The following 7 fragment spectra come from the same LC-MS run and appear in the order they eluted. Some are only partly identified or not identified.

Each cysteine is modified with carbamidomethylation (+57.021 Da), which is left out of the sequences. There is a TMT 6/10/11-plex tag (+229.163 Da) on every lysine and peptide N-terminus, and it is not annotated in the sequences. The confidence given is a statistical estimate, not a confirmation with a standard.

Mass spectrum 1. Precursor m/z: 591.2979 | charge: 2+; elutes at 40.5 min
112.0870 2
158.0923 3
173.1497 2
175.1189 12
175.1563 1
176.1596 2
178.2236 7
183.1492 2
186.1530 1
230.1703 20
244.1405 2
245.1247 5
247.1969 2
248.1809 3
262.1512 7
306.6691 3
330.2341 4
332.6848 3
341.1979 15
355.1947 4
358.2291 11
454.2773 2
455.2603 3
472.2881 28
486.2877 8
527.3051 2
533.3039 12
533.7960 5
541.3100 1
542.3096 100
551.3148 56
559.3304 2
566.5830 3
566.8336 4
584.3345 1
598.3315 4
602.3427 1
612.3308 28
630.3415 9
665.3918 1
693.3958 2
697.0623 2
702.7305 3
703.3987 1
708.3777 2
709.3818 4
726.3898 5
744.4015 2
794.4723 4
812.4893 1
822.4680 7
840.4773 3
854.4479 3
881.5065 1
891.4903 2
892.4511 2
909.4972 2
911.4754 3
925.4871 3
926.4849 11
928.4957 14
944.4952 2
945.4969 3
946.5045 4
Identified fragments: {"112.0870": "imm. R-NH3", "158.0923": "y1-NH3", "175.1189": "y1", "230.1703": "intact tag", "244.1405": "y2-H2O", "245.1247": "y2-NH3", "262.1512": "y2", "330.2341": "a1", "358.2291": "b1", "454.2773": "y4-H2O", "455.2603": "y4-NH3", "472.2881": "y4", "486.2877": "b2", "541.3100": "y5-H3PO4", "542.3096": "p-H3PO4++", "598.3315": "y6-H3PO4", "612.3308": "b4-H3PO4", "709.3818": "b5-H3PO4", "726.3898": "y7-H3PO4", "822.4680": "b6-H3PO4", "909.4972": "b7-H3PO4"}
Potential peptides: {"QQGS[+79.9663]PLSR": "high, 99%"}
Bond coverage: 5 of 7

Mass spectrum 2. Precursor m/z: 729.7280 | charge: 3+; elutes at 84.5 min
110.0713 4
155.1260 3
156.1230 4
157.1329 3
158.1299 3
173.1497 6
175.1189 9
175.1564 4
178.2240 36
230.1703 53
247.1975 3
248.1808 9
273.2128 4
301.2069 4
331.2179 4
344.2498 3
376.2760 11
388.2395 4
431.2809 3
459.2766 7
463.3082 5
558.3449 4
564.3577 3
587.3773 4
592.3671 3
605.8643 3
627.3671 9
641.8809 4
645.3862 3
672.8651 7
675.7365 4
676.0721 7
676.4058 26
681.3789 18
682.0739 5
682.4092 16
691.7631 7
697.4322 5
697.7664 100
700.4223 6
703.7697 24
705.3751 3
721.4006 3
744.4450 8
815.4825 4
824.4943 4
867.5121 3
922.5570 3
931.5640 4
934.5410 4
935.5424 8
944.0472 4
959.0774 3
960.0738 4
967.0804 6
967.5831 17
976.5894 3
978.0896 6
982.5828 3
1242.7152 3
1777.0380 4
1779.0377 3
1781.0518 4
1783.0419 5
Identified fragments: {"230.1703": "intact tag", "273.2128": "a1", "301.2069": "b1", "376.2760": "y1", "388.2395": "b2", "431.2809": "a3", "459.2766": "b3", "463.3082": "y2", "558.3449": "b4", "564.3577": "y3", "605.8643": "b8-H3PO4++", "627.3671": "b5-H3PO4", "744.4450": "y5-CH4SO", "815.4825": "y6-CH4SO"}
Potential peptides: {"ASAVS[+79.9663]PEKAPM[+15.9949]TSK": "fairly high, 90%"}
Bond coverage: 7 of 13

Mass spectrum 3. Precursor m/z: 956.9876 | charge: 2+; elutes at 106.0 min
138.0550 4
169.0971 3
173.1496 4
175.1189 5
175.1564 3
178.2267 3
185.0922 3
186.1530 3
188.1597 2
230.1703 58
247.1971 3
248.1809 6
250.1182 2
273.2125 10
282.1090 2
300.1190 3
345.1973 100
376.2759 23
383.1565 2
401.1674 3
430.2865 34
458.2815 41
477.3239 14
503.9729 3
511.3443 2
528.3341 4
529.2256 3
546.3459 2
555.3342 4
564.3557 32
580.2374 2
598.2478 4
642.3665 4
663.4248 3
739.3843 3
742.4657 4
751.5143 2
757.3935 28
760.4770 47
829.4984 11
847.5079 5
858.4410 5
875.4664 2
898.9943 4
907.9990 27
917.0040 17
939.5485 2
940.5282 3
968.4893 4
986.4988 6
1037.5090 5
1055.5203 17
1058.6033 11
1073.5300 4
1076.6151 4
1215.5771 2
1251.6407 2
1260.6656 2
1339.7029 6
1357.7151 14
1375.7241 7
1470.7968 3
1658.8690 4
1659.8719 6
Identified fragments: {"185.0922": "int. PS", "230.1703": "intact tag", "282.1090": "int. PSD-H2O", "300.1190": "int. PSD", "345.1973": "b1", "376.2759": "y1", "401.1674": "int. PSDT", "430.2865": "a2", "458.2815": "b2", "477.3239": "y2", "529.2256": "int. PSDTQ", "546.3459": "y3-H2O", "555.3342": "b3", "564.3557": "y3", "642.3665": "b4", "663.4248": "y4", "739.3843": "b5-H2O", "742.4657": "y5-H2O", "757.3935": "b5", "760.4770": "y5", "829.4984": "y6-H3PO4", "858.4410": "b6", "907.9990": "p-H3PO4++", "968.4893": "b7-H2O", "986.4988": "b7", "1058.6033": "y8-H3PO4", "1251.6407": "b10-H3PO4", "1260.6656": "y10-H3PO4", "1357.7151": "y11-H3PO4", "1470.7968": "y12-H3PO4"}
Potential peptides: {"DIPSDTQS[+79.9663]PVSTK": "fairly high, 95%"}
Bond coverage: 12 of 12

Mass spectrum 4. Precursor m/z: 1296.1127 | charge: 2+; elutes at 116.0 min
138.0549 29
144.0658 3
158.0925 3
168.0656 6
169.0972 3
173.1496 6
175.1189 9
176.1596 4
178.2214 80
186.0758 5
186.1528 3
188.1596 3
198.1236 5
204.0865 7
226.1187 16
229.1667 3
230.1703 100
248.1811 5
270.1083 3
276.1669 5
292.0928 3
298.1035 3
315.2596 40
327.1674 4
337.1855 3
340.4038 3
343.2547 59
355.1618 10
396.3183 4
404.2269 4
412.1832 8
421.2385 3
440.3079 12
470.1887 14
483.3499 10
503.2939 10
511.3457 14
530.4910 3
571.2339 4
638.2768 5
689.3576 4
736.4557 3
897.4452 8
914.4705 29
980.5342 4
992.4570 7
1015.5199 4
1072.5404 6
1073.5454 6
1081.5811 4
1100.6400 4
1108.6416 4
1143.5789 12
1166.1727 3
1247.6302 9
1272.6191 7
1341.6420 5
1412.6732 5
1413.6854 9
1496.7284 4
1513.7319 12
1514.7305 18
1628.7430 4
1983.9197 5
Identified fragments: {"158.0925": "y1-NH3", "175.1189": "y1", "230.1703": "intact tag", "276.1669": "y2", "315.2596": "a1", "327.1674": "int. TPQ", "343.2547": "b1", "355.1618": "int. PQE", "404.2269": "y3", "412.1832": "int. PQGE", "440.3079": "b2", "470.1887": "int. PQED", "483.3499": "a3", "503.2939": "y4", "511.3457": "b3", "571.2339": "int. PQEDT", "638.2768": "int. PAPQED", "689.3576": "y6", "736.4557": "b5", "897.4452": "y8-NH3", "914.4705": "y8", "980.5342": "b7", "1015.5199": "y9", "1072.5404": "y10", "1073.5454": "y10 iso1", "1081.5811": "b8", "1143.5789": "y11", "1272.6191": "y12", "1341.6420": "y13-H3PO4", "1412.6732": "y14-H3PO4", "1513.7319": "y15-H3PO4", "1514.7305": "y15-H3PO4 iso1", "1628.7430": "y16-H3PO4"}
Potential peptides: {"LPAPQEDTAS[+79.9663]EAGTPQGEVQTR": "high, 99%"}
Bond coverage: 16 of 21

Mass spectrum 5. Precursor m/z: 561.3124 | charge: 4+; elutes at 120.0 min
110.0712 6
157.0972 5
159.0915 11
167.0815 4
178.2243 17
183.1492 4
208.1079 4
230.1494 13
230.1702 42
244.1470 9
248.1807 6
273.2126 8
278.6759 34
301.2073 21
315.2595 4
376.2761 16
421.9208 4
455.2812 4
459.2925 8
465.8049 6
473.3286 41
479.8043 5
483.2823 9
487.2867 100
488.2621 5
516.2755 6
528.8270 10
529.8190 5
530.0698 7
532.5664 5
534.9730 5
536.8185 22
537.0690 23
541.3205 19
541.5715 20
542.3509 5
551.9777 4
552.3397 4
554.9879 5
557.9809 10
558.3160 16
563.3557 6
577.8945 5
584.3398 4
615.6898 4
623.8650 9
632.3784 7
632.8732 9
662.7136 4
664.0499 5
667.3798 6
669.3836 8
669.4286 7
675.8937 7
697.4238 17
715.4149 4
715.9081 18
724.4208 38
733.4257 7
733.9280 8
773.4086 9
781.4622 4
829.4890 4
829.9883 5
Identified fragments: {"159.0915": "imm. W", "230.1702": "intact tag", "273.2126": "a1", "301.2073": "b1", "376.2761": "y1", "459.2925": "a2", "473.3286": "y2", "487.2867": "b2", "534.9730": "b12+++", "536.8185": "p-H3PO4++++", "537.0690": "p-H3PO4++++ iso1", "542.3509": "y3-H3PO4", "584.3398": "b3", "632.3784": "y9-H3PO4++", "669.4286": "a4", "675.8937": "y10-H3PO4++", "697.4238": "b4", "724.4208": "y11-H3PO4++", "773.4086": "y11++", "829.4890": "y13-H3PO4++", "829.9883": "y13-H3PO4++ iso1"}
Potential peptides: {"AWPLPSPSRPQRS[+79.9663]PK": "fairly high, 85%", "AWPLPSPS[+79.9663]RPQRSPK": "very low, 10%"}
Bond coverage: 7 of 14

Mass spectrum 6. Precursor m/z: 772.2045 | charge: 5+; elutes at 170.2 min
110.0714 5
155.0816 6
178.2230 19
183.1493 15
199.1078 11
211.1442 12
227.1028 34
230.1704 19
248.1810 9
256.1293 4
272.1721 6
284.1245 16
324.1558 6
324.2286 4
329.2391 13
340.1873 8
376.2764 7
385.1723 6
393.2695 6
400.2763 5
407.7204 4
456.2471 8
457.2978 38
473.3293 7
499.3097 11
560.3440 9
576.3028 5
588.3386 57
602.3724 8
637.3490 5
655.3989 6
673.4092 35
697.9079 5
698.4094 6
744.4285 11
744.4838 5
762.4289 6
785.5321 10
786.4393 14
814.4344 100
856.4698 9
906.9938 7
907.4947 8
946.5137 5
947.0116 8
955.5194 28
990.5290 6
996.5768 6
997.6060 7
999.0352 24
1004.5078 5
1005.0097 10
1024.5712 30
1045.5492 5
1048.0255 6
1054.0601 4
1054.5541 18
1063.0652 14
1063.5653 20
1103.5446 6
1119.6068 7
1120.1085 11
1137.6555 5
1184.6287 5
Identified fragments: {"155.0816": "int. GP", "183.1493": "int. PL-CO", "199.1078": "int. PT", "211.1442": "int. PL", "227.1028": "int. PE", "230.1704": "intact tag", "256.1293": "int. TGP", "272.1721": "y2", "284.1245": "int. GPE", "324.1558": "int. PEP", "324.2286": "int. PLL", "329.2391": "b1", "340.1873": "int. EPL", "385.1723": "int. TGPE", "393.2695": "y4++", "457.2978": "b2", "499.3097": "y6++", "560.3440": "a3", "588.3386": "b3", "697.9079": "y10-H3PO4++", "698.4094": "y10-H3PO4++ iso1", "762.4289": "y11-H3PO4++", "785.5321": "y4", "786.4393": "a5", "814.4344": "b5", "856.4698": "y13-H3PO4++", "906.9938": "y14-H3PO4++", "907.4947": "y14-H3PO4++ iso1", "955.5194": "y15-H3PO4++", "996.5768": "a7", "997.6060": "y6", "999.0352": "y16-H3PO4++", "1004.5078": "y15++", "1005.0097": "y15++ iso1", "1024.5712": "b7", "1048.0255": "y16++", "1063.0652": "y17-H3PO4++", "1063.5653": "y17-H3PO4++ iso1", "1103.5446": "y17-NH3++", "1119.6068": "y18-H3PO4++", "1120.1085": "y18-H3PO4++ iso1", "1137.6555": "b8"}
Potential peptides: {"VQMPEPLLTGPEIQSPTSTEQSVT[+79.9663]PDRKPR": "low, 60%", "VQMPEPLLTGPEIQSPTSTEQS[+79.9663]VTPDRKPR": "very low, 35%"}

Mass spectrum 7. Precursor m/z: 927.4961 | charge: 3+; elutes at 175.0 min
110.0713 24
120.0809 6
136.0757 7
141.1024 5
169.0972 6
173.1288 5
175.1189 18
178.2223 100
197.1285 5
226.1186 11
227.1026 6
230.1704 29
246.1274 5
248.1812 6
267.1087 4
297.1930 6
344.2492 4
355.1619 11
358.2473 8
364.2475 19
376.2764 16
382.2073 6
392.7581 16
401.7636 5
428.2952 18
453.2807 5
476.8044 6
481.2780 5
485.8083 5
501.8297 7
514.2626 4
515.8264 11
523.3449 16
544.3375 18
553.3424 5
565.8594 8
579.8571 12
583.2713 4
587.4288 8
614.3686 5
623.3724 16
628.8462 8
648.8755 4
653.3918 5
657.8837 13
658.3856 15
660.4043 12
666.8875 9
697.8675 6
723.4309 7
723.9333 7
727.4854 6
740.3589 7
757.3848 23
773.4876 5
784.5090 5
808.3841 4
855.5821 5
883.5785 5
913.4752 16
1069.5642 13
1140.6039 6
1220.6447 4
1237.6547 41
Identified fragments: {"120.0809": "imm. F", "175.1189": "y1", "226.1186": "int. PAG", "230.1704": "intact tag", "355.1619": "int. PEQ", "358.2473": "b2++", "382.2073": "int. PAGVG", "392.7581": "b3-H3PO4++", "481.2780": "int. PAGVGV", "514.2626": "y4-NH3", "515.8264": "b5-H3PO4++", "544.3375": "b6-H3PO4++", "579.8571": "b7-H3PO4++", "583.2713": "int. PEQLD", "587.4288": "b1", "623.3724": "b8-H3PO4++", "628.8462": "b7++", "666.8875": "b9-H3PO4++", "723.4309": "b10-H3PO4++", "723.9333": "b10-H3PO4++ iso1", "740.3589": "y6-NH3", "757.3848": "y6", "784.5090": "b3-H3PO4", "883.5785": "b4-H3PO4", "913.4752": "y8", "1069.5642": "y10", "1140.6039": "y11", "1237.6547": "y12"}
Potential peptides: {"KQS[+79.9663]VFGASSLPAGVGVPEQLDR": "high, 99%"}
Bond coverage: 9 of 21

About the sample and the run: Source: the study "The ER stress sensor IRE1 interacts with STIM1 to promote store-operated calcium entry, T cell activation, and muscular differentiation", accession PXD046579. The sample was prepared from Mus musculus. Phosphoproteomic comparison of IRE1 knockout mouse embryonic fibroblasts with knockout cells re-expressing HA-tagged IRE1, grown in 25 mM glucose medium. Biological replicates of both genotypes were TMT-labelled, pooled and analysed in a single multiplexed run after phosphopeptide enrichment. Sample conditions: strain: mouse embryonic fibroblasts; material: cells; medium: 25 mM glucose medium; extract: Fe-NTA phosphopeptide enrichment; mixed genotypes: IRE1 knockout and IRE1 knockout with IRE1-HA re-expression. The digest was prepared with trypsin. The measurements used Orbitrap Fusion Lumos as the mass spectrometer and HCD for fragmentation.